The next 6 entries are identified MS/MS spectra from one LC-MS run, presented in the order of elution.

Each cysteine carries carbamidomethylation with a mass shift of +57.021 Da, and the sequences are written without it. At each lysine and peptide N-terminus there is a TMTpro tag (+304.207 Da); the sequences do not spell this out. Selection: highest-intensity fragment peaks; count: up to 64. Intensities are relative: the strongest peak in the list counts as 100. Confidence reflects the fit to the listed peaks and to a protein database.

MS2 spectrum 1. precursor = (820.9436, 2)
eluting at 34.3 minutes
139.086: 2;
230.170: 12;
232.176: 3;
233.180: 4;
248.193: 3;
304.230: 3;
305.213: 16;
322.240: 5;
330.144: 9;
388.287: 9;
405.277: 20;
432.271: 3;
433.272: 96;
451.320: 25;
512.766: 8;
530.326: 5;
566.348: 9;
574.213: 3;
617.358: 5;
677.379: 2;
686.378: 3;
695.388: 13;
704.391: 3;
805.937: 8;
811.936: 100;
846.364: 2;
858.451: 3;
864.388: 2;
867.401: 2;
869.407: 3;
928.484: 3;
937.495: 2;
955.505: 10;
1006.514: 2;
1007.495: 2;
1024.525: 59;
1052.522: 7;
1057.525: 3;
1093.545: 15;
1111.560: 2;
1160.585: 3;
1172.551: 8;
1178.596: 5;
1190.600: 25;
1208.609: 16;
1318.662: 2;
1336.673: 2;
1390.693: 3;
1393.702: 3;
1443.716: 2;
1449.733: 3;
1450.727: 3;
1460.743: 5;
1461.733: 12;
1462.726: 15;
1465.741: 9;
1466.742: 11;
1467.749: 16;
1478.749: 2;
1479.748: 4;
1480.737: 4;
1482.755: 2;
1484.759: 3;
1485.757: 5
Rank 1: QPSS(-h2o)PYEDK (85%); something else (15%)
Chemical formula: C61[13C]14H115N13[15N]4O23 | Order taken from the database: none
Ion assignments: 305.213 [whole tag] | 330.144 [S(-h2o)PY internal] | 405.277 [a1] | 433.272 [b1] | 451.320 [y1] | 512.766 [y6(2+)] | 530.326 [b2] | 566.348 [y2] | 617.358 [b3] | 677.379 [y3-H2O] | 686.378 [b4] | 695.388 [y3] | 811.936 [parent-H2O(2+)] | 858.451 [y4] | 928.484 [b6-H2O] | 937.495 [y5-H2O] | 955.505 [y5] | 1006.514 [y6-H2O] | 1007.495 [y6-NH3] | 1024.525 [y6] | 1057.525 [b7-H2O] | 1093.545 [y7-H2O] | 1111.560 [y7] | 1172.551 [b8-H2O] | 1190.600 [y8-H2O] | 1208.609 [y8]

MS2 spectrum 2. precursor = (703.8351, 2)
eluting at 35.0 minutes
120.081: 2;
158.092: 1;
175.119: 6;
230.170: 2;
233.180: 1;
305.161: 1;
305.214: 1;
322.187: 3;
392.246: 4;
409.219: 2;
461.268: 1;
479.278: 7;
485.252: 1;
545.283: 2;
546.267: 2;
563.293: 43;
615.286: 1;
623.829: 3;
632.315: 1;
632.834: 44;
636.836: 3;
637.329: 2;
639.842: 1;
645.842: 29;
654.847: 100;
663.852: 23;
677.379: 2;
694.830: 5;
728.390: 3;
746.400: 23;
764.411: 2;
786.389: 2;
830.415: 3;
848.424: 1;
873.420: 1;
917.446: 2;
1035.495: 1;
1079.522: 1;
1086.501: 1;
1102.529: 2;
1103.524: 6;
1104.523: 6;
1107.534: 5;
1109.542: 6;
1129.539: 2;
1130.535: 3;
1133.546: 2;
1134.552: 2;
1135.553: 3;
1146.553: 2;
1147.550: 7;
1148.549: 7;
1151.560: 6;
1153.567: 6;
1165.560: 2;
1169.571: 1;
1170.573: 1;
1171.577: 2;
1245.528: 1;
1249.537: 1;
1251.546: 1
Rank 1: SSPTS(ph)PGSFR (99%)
Chemical formula: C51[13C]7H93N14[15N]2O22P | Order taken from the database: P3-T4, P6-G7
Ion assignments: 120.081 [imm. F] | 158.092 [y1-NH3] | 175.119 [y1] | 305.161 [y2-NH3] | 305.214 [whole tag] | 322.187 [y2] | 392.246 [b1] | 409.219 [y3] | 461.268 [b2-H2O] | 479.278 [b2] | 545.283 [y5-H2O] | 546.267 [y5-NH3] | 563.293 [y5] | 632.315 [y6-H3PO4] | 654.847 [parent-H3PO4(2+)] | 677.379 [b4] | 694.830 [parent-H2O(2+)] | 746.400 [b5-H3PO4] | 830.415 [y8-H3PO4] | 917.446 [y9-H3PO4]

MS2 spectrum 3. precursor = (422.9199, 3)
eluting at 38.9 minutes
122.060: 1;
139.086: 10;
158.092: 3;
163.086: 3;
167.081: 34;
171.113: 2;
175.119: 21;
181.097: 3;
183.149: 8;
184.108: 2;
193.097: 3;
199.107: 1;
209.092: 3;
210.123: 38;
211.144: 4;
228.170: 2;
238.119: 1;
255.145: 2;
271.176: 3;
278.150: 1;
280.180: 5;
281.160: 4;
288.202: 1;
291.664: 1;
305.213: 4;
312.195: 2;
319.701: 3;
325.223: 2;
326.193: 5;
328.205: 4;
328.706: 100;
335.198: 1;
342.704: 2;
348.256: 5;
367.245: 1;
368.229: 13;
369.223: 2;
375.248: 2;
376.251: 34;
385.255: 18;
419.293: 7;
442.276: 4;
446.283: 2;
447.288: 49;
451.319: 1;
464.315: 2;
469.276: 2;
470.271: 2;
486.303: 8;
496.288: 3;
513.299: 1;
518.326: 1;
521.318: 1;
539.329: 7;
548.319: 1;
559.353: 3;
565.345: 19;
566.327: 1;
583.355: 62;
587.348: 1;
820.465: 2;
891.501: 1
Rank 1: AAAS(-h2o)PPTPIR (90%)
Chemical formula: C51[13C]7H96N14[15N]2O15 | Order taken from the database: none
Ion assignments: 139.086 [S(-h2o)P-CO internal] | 158.092 [y1-NH3] | 167.081 [S(-h2o)P internal] | 171.113 [PT-CO internal] | 175.119 [y1] | 181.097 [PT-H2O internal] | 183.149 [PI-CO internal] | 199.107 [PT internal] | 211.144 [PI internal] | 238.119 [AS(-h2o)P internal] | 271.176 [y2-NH3] | 288.202 [y2] | 305.213 [whole tag] | 348.256 [a1] | 367.245 [y3-H2O] | 368.229 [y3-NH3] | 376.251 [b1] | 385.255 [y3] | 419.293 [a2] | 447.288 [b2] | 469.276 [y4-NH3] | 486.303 [y4] | 518.326 [b3] | 559.353 [a4] | 565.345 [y5-H2O] | 566.327 [y5-NH3] | 583.355 [y5] | 587.348 [b4] | 820.465 [y8] | 891.501 [y9]

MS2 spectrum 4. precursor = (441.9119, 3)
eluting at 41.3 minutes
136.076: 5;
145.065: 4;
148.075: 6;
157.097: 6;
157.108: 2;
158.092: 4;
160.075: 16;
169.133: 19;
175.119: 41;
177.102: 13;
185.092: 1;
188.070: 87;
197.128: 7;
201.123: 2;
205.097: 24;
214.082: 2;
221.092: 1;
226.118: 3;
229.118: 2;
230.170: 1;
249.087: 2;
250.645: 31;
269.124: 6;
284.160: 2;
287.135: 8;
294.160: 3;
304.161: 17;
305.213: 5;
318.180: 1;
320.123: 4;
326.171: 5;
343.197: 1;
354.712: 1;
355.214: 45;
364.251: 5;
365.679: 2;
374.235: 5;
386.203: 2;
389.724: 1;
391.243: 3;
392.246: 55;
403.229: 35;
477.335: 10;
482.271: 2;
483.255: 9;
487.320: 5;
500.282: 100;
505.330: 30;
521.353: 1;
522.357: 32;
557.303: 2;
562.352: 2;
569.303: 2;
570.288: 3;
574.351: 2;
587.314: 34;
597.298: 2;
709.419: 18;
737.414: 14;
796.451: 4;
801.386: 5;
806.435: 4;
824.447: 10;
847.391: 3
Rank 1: SLS(-h2o)YSPVER (90%)
Chemical formula: C53[13C]7H95N13[15N]2O18 | Order taken from the database: none
Ion assignments: 136.076 [imm. Y] | 157.097 [SP-CO internal] | 157.108 [y1-H2O] | 158.092 [y1-NH3] | 169.133 [PV-CO internal] | 175.119 [y1] | 185.092 [SP internal] | 197.128 [PV internal] | 201.123 [VE-CO internal] | 229.118 [VE internal] | 250.645 [y4(2+)] | 284.160 [SPV internal] | 287.135 [y2-NH3] | 294.160 [y5(2+)] | 304.161 [y2] | 305.213 [whole tag] | 320.123 [S(-h2o)YS internal] | 326.171 [PVE internal] | 364.251 [a1] | 386.203 [y3-NH3] | 392.246 [b1] | 403.229 [y3] | 477.335 [a2] | 482.271 [y4-H2O] | 483.255 [y4-NH3] | 487.320 [b2-H2O] | 500.282 [y4] | 505.330 [b2] | 569.303 [y5-H2O] | 570.288 [y5-NH3] | 574.351 [b3] | 587.314 [y5] | 709.419 [a4] | 737.414 [b4] | 796.451 [a5] | 801.386 [y7-H2O] | 806.435 [b5-H2O] | 824.447 [b5]

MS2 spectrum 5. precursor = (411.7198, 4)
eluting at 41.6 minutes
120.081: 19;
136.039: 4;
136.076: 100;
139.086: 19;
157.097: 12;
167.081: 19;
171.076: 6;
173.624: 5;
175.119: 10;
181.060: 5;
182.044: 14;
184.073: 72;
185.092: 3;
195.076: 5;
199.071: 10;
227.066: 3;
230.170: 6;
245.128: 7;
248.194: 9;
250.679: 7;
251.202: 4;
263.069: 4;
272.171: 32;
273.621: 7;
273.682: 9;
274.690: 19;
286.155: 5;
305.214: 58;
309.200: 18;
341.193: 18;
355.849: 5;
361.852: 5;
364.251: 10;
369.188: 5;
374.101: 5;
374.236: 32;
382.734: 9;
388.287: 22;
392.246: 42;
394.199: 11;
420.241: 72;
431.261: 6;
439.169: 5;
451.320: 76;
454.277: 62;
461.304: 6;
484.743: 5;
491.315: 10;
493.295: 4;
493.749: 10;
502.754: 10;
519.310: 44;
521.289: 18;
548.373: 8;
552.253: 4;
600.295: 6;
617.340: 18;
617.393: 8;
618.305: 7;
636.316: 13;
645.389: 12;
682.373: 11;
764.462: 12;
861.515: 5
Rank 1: SEDM(ox)PFS(-h2o)PK (90%)
Chemical formula: C61[13C]14H116N12[15N]4O22S | Order taken from the database: none
Ion assignments: 120.081 [imm. F] | 274.690 [y2(2+)] | 305.214 [whole tag] | 309.200 [y3(2+)] | 364.251 [a1] | 382.734 [y4(2+)] | 392.246 [b1] | 431.261 [y5(2+)] | 451.320 [y1] | 493.295 [a2] | 521.289 [b2] | 548.373 [y2] | 617.393 [y3] | 618.305 [b3-H2O] | 636.316 [b3] | 764.462 [y4] | 861.515 [y5]

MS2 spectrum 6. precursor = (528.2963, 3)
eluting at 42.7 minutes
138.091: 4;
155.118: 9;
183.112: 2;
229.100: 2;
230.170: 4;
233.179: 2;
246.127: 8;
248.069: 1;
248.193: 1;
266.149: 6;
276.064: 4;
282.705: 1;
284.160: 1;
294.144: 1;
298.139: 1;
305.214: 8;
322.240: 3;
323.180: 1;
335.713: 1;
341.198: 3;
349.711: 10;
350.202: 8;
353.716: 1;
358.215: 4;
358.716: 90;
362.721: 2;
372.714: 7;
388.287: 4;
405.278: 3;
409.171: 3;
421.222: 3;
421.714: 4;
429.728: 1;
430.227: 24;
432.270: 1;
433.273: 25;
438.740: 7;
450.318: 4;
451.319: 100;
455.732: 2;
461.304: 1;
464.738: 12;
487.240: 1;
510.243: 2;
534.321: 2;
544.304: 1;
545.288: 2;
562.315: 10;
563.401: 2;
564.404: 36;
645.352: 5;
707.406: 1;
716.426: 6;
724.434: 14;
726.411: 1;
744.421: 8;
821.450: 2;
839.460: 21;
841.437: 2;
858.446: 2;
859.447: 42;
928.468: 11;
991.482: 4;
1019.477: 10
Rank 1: QET(-h2o)VDCLK (90%)
Chemical formula: C56[13C]14H117N13[15N]4O21S | Order taken from the database: none
Ion assignments: 155.118 [T(-h2o)V-CO internal] | 183.112 [T(-h2o)V internal] | 248.069 [DC-CO internal] | 276.064 [DC internal] | 282.705 [y2(2+)] | 298.139 [T(-h2o)VD internal] | 305.214 [whole tag] | 362.721 [y3(2+)] | 405.278 [a1] | 433.273 [b1] | 451.319 [y1] | 534.321 [a2] | 544.304 [b2-H2O] | 545.288 [b2-NH3] | 562.315 [b2] | 564.404 [y2] | 645.352 [b3] | 707.406 [y3-NH3] | 716.426 [a4] | 724.434 [y3] | 726.411 [b4-H2O] | 744.421 [b4] | 821.450 [y4-H2O] | 839.460 [y4] | 841.437 [b5-H2O] | 859.447 [b5] | 991.482 [a6] | 1019.477 [b6]

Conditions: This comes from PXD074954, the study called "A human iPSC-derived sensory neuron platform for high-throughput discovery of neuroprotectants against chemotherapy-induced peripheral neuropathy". Organism of origin: Homo sapiens. Sample conditions: run type: fraction series; extract: Fe-NTA phosphopeptide enrichment; fraction: 23. The protease here was trypsin. Instrument = Orbitrap Ascend; fragmentation = HCD.